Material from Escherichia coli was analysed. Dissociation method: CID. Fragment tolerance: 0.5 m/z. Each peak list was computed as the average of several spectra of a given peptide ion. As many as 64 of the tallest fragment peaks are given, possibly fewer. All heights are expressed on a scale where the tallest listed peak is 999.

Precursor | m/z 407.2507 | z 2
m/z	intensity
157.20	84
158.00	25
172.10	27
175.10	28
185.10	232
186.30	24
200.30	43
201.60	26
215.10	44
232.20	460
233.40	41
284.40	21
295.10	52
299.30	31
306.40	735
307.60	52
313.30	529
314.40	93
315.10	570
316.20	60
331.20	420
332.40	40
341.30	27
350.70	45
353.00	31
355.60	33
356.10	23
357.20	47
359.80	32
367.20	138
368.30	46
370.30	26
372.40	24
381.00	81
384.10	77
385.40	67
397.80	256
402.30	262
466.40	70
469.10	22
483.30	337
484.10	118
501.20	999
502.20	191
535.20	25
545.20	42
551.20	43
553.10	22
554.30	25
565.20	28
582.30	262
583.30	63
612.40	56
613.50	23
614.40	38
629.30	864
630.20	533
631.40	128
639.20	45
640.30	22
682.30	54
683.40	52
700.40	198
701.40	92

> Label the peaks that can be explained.
175.10 is y1 | 232.20 is y2 | 331.20 is y3 | 402.30 is y4 | 501.20 is y5 | 629.30 is y6 | 315.10 is y6^2+ | 700.40 is y7 | 185.10 is b2 | 313.30 is b3 | 483.30 is b5 | 582.30 is b6 | 215.10 is y2-NH3 | 295.10 is b3-H2O | 157.20 is a2 or y1-H2O | 484.10 is b5 iso1 | 502.20 is y5 iso1 | 583.30 is b6 iso1 | 701.40 is y7 iso1

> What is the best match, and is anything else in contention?
#1 IAQVAVGR 99%

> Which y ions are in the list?
y1, y2, y3, y4, y5, y6 and y7.

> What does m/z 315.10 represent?
The signal at m/z 315.10 corresponds to y6^2+, namely the last 6 residues (QVAVGR), charge 2+.

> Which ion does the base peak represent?
m/z 501.20 is y5: the last 5 residues (VAVGR), charge 1+.

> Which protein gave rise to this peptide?
UDP-glucose 4-epimerase (galE, P09147), residues 204 to 211.